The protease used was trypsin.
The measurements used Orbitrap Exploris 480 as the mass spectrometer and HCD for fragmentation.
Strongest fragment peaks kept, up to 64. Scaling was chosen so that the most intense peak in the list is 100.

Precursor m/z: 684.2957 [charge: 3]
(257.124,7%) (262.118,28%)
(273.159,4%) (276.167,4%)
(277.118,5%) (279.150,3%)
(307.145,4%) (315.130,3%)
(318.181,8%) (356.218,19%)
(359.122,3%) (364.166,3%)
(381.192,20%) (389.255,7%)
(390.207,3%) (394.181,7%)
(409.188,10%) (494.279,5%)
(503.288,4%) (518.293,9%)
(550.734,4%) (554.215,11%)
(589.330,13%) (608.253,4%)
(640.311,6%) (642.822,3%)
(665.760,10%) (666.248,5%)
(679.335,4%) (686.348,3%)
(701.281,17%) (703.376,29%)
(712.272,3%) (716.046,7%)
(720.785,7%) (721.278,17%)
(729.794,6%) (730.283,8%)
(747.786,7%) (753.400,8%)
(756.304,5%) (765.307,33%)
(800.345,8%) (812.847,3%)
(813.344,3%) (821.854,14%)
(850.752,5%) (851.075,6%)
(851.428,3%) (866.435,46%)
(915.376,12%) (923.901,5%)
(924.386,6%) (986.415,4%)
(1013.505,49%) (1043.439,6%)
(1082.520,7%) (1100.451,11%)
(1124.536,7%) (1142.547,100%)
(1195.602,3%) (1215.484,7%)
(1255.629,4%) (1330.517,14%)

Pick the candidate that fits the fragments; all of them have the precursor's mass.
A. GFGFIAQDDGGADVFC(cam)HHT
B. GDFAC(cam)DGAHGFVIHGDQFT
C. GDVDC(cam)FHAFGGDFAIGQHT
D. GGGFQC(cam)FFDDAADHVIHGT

Answer: A, GFGFIAQDDGGADVFC(cam)HHT.

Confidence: confident
Labelled peaks: 257.12 y_2; 262.12 b_3; 315.13 int(AQD); 318.18 int(GFI); 359.12 int(QDD); 381.19 a_4; 394.18 y_3; 409.19 b_4; 550.73 y_10 2+; 554.22 y_4; 608.25 y_11 2+; 665.76 y_12 2+; 701.28 y_5; 720.79 y_13-H2O 2+; 721.28 y_13-NH3 2+; 729.79 y_13 2+; 756.30 y_14-H2O 2+; 765.31 y_14 2+; 800.35 y_6; 812.85 y_15-H2O 2+; 813.34 y_15-NH3 2+; 821.85 y_15 2+; 915.38 y_7; 923.90 y_17 2+; 986.42 y_8; 1043.44 y_9; 1100.45 y_10; 1215.48 y_11; 1330.52 y_12